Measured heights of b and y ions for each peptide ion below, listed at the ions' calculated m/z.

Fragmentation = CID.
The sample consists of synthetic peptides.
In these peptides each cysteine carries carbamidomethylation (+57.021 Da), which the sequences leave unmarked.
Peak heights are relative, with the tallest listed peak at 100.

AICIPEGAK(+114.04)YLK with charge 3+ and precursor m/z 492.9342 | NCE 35
185.128	10	b2
345.159	7	b3
397.232	5	y6²⁺
423.260	3	y3
458.243	4	b4
510.280	25	y8²⁺
566.822	15	y9²⁺
609.303	2	b10²⁺
646.837	100	y10²⁺
665.398	3	y4
665.845	1	b11²⁺
684.339	1	b6
703.379	2	y11²⁺
741.360	1	b7
793.457	2	y6
1019.552	17	y8

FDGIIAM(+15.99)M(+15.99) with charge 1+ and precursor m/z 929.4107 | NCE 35
313.089	41	y2
320.124	9	b3
384.126	93	y3
433.208	13	b4
497.210	60	y4
546.292	12	b5
610.294	7	y5
617.329	26	b6
667.315	29	y6
764.365	100	b7
782.342	5	y7

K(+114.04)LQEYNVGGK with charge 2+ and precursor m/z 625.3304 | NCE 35
204.134	4	y2
261.156	30	y3
356.229	40	b2
360.224	12	y4
383.690	3	y7²⁺
474.267	32	y5
484.288	39	b3
495.256	3	b7²⁺
504.261	3	y9²⁺
523.767	7	b8²⁺
552.278	18	b9²⁺
613.330	46	b4
637.330	31	y6
766.373	60	y7
776.394	18	b5
890.437	9	b6
894.432	100	y8
989.505	33	b7
1007.516	14	y9
1046.526	9	b8
1103.548	13	b9

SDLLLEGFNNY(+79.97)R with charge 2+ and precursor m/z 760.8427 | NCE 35
316.150	15	b3
418.149	7	y2
425.666	2	y6²⁺
429.234	19	b4
490.187	5	y7²⁺
532.192	13	y3
542.318	25	b5
546.729	4	y8²⁺
603.271	14	y9²⁺
646.234	40	y4
659.813	20	y10²⁺
671.361	41	b6
717.327	8	y11²⁺
728.383	27	b7
793.303	25	y5
850.324	100	y6
875.451	20	b8
979.367	54	y7
989.494	6	b9
1092.451	47	y8
1103.537	4	b10
1205.535	7	y9
1346.566	4	b11

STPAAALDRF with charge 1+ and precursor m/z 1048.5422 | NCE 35
322.187	76	y2
428.214	3	b5
437.214	10	y3
499.251	7	b6
550.298	7	y4
621.336	10	y5
692.373	14	y6
727.362	7	b8
860.462	41	y8
883.463	100	b9
961.510	7	y9

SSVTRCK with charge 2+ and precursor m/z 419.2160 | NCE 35
147.113	15	y1
175.071	18	b2
274.140	9	b3
282.650	10	y4²⁺
307.143	2	y2
332.184	65	y5²⁺
375.187	52	b4
463.245	20	y3
531.289	7	b5
564.292	100	y4
663.361	48	y5
691.319	15	b6

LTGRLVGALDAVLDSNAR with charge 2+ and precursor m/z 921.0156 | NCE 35
428.262	3	b4
447.231	66	y4
541.346	2	b5
562.258	5	y5
640.414	5	b6
675.342	8	y6
697.436	3	b7
741.420	2	b15²⁺
768.473	3	b8
774.410	5	y7
785.439	5	y15²⁺
813.950	3	y16²⁺
845.448	100	y8
864.474	5	y17²⁺
881.557	25	b9
960.474	11	y9
996.584	98	b10
1067.621	5	b11
1073.559	7	y10
1144.596	7	y11
1166.689	13	b12
1201.617	23	y12
1279.773	7	b13
1300.686	8	y13
1394.800	79	b14
1413.770	8	y14
1666.912	5	b17

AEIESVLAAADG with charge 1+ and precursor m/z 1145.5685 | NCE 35
443.214	2	b4
517.262	3	y6
616.330	1	y7
629.314	6	b6
703.362	2	y8
742.398	11	b7
813.435	37	b8
884.472	79	b9
945.489	1	y10
955.509	100	b10
1070.536	76	b11
1074.531	2	y11

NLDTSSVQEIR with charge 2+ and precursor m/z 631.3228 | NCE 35
228.134	24	b2
288.203	12	y2
343.161	9	b3
417.246	19	y3
444.209	20	b4
517.759	2	y9²⁺
531.241	9	b5
545.304	42	y4
574.301	7	y10²⁺
618.273	4	b6
644.373	17	y5
717.341	12	b7
731.405	37	y6
818.437	45	y7
845.400	8	b8
919.484	46	y8
974.443	8	b9
1034.511	100	y9
1087.527	14	b10

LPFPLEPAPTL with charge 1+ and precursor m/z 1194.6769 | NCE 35
358.213	3	b3
401.239	2	y4
455.265	7	b4
498.292	51	y5
568.349	6	b5
627.335	6	y6
697.392	98	b6
794.445	3	b7
837.472	100	y8
865.482	72	b8
962.535	1	b9
984.540	37	y9
1063.582	14	b10
1081.593	15	y10

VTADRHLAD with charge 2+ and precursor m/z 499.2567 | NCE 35
201.123	9	b2
205.082	3	y2
228.116	1	y4²⁺
340.677	5	b6²⁺
387.187	5	b4
397.219	49	b7²⁺
399.199	12	y7²⁺
432.738	100	b8²⁺
449.723	21	y8²⁺
455.225	9	y4
543.289	4	b5
611.326	11	y5
680.347	18	b6
726.353	3	y6
793.432	7	b7
797.390	26	y7
864.469	2	b8
898.438	3	y8